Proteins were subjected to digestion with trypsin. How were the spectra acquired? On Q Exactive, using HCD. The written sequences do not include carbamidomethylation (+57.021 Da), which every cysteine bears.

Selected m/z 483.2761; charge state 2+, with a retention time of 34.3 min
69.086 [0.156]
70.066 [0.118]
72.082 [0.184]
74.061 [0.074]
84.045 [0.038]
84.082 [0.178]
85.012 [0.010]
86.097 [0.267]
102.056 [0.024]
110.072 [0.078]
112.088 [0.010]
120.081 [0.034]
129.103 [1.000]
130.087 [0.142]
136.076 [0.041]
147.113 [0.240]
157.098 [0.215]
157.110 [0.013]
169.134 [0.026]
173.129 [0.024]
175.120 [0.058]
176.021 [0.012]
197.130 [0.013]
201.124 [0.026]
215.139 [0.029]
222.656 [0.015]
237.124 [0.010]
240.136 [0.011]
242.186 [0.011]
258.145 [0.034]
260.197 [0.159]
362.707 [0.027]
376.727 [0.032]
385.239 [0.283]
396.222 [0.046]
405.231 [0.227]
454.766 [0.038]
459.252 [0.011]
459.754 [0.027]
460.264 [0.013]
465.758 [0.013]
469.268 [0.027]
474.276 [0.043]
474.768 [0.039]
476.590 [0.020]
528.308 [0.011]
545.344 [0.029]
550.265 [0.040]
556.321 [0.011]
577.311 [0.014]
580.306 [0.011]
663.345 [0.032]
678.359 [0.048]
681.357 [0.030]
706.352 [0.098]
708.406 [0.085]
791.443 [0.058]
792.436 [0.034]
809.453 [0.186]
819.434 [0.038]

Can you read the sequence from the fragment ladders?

At charge 2+, a precursor m/z of 483.2761 gives a neutral mass of 964.538 Da.

y series, reading in from the C-terminus, initial value water plus a proton (19.018):
y1 147.113: +128.095 = K
y2 260.197: +113.084 = L/I
y4 545.344: +285.147 = a gap that fits E + R, or V + W (order open)
y5 708.406: +163.062 = Y
y6 809.453: +101.047 = T
Remainder from the last y ion to MH+: 156.09 = a gap that fits R, or G + V (order open)

b series (read from the N-terminus; start 1.007, a proton):
b? 157.098: +156.091 = a gap that fits R, or G + V (order open)
b? 258.145: +101.047 = T
b? 577.311: +319.166 = a gap that fits R + Y (order open)
b? 706.352: +129.041 = E
b? 819.434: +113.082 = L/I
Last b -> MH+ - H2O (whole peptide): 128.10 = K

Given the precursor mass, the b ion at 577.311 and the y ion at 545.344 break bonds that are 156.10 apart: R

That gives [156.091]TYRELK; these steps do not settle the rest. Read L as L or I.

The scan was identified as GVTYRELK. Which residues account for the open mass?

The gap of 156.091 is GV, calculated 156.090.
Its calculated mass is 964.534 Da, and the precursor gives 964.538.

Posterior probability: 0.99
Annotated peaks:
147.113 y1 +K
260.197 y2 +L
545.344 y4 +RE
708.406 y5 +Y
809.453 y6 +T
405.231 y6 2+
454.766 y7 2+ +V
157.098 b2 +GV
258.145 b3 +T
577.311 b5 +YR
706.352 b6 +E
819.434 b7 +L
130.087 y1-NH3
242.186 y2-H2O
791.443 y6-H2O
396.222 y6-H2O 2+
240.136 b3-H2O
129.103 a2
678.359 a6
474.276 precursor-H2O 2+
173.129 internal VT-CO
201.124 internal VT
550.265 internal TYRE
72.082 V immonium
74.061 T immonium
84.045 E-H2O immonium
84.082 K-NH3 immonium
86.097 L/I immonium
102.056 E immonium
112.088 R-NH3 immonium
136.076 Y immonium